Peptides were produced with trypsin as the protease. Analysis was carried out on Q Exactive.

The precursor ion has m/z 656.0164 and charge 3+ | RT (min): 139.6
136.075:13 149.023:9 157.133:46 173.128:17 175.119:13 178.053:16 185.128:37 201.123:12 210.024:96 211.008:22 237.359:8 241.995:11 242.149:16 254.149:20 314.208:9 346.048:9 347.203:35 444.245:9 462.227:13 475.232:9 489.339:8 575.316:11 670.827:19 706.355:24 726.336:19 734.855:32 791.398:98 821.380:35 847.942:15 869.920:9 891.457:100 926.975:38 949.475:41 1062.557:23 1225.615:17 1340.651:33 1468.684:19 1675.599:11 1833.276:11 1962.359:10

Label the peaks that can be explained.
175.119 -> y1 +R | 347.203 -> y3 +AT | 462.227 -> y4 +D | 575.316 -> y5 +I | 706.355 -> y6 +M | 821.380 -> y7 +D | 949.475 -> y8 +K | 1062.557 -> y9 +L | 1225.615 -> y10 +Y | 1340.651 -> y11 +D | 670.827 -> y11²⁺ | 734.855 -> y12²⁺ +Q | 791.398 -> y13²⁺ +L | 847.942 -> y14²⁺ +L | 891.457 -> y15²⁺ +S | 926.975 -> y16²⁺ +A | 185.128 -> b2 +LA | 726.336 -> y12-NH3²⁺ | 254.149 -> b3-H2O | 157.133 -> a2 | 173.128 -> internal-SL-CO | 201.123 -> internal-SL | 242.149 -> internal-LQ | 314.208 -> internal-SLL | 136.075 -> Imm-Y

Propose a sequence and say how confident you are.
LASLLQDYLKDMIDATR
Estimated confidence: almost certain, 99%
Other contenders: none

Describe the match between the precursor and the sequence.
Theoretical m/z 656.0153; mass error +1.7 ppm.